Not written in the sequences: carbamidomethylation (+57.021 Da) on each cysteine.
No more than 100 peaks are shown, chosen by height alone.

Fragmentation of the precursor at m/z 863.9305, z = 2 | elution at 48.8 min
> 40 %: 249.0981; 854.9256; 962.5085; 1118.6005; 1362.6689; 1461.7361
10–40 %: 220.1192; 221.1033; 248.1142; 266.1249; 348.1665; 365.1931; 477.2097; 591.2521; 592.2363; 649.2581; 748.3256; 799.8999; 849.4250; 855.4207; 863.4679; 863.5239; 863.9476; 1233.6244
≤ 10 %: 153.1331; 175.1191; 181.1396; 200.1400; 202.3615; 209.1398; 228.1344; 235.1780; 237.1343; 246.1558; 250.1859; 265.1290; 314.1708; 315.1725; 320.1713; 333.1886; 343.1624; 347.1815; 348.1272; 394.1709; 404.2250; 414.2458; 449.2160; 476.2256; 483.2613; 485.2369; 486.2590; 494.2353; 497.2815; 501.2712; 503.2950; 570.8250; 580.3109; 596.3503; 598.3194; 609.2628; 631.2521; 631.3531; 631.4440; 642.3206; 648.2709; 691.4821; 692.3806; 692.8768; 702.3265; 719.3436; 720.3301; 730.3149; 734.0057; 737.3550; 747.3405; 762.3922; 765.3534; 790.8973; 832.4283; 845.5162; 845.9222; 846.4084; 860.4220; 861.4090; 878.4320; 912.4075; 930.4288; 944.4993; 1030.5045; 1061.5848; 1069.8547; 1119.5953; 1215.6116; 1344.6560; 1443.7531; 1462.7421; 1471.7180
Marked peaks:
| m/z | ion |
|---|---|
| 175.1191 | y1 +R |
| 246.1558 | y2 +A |
| 333.1886 | y3 +S |
| 404.2250 | y4 +A |
| 503.2950 | y5 +V |
| 631.3531 | y6 +Q |
| 762.3922 | y7 +M |
| 849.4250 | y8 +S |
| 962.5085 | y9 +L |
| 1061.5848 | y10 +V |
| 1118.6005 | y11 +G |
| 1233.6244 | y12 +D |
| 1362.6689 | y13 +E |
| 1461.7361 | y14 +V |
| 799.8999 | y15(2+) +H |
| 266.1249 | b2 +QH |
| 365.1931 | b3 +V |
| 494.2353 | b4 +E |
| 609.2628 | b5 +D |
| 765.3534 | b7 +GV |
| 878.4320 | b8 +L |
| 944.4993 | y9-H2O |
| 1215.6116 | y12-H2O |
| 1344.6560 | y13-H2O |
| 790.8973 | y15-H2O(2+) |
| 248.1142 | b2-H2O |
| 249.0981 | b2-NH3 |
| 347.1815 | b3-H2O |
| 348.1665 | b3-NH3 |
| 476.2256 | b4-H2O |
| 477.2097 | b4-NH3 |
| 591.2521 | b5-H2O |
| 592.2363 | b5-NH3 |
| 648.2709 | b6-H2O |
| 649.2581 | b6-NH3 |
| 747.3405 | b7-H2O |
| 748.3256 | b7-NH3 |
| 860.4220 | b8-H2O |
| 861.4090 | b8-NH3 |
| 737.3550 | a7 |
| 854.9256 | prec-H2O(2+) |
| 200.1400 | QV-CO internal |
| 209.1398 | HV-CO internal |
| 228.1344 | QV internal |
| 237.1343 | HV internal |
| 855.4207 | prec-H2O(2+) 13C |
| 1119.5953 | y11 13C |
| 1462.7421 | y14 13C |
Rank 1: QHVEDGVLSMQVASAR
Match confidence: 99%
Modifications: none
Chemical formula: C71H119N23O25S
Error: -0.2 ppm
Matched intensity: 79%
Protein match: Cytoskeleton-associated protein 4 (CKAP4, Q07065)
Position in protein: 414-429
Measured neutral mass: 1725.846 Da

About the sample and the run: The origin of the sample is Homo sapiens. Sample conditions: strain: HCA2-hTert; material: primary fibroblasts; genotype: ATG7 knockout; treatment: heavy SILAC labeling (13C6 Arg, 13C6 Lys); time: 6 days of labeling; medium: SILAC MEM with 15% dialyzed FBS; setting: confluent quiescent culture. The spectra were recorded with HCD fragmentation.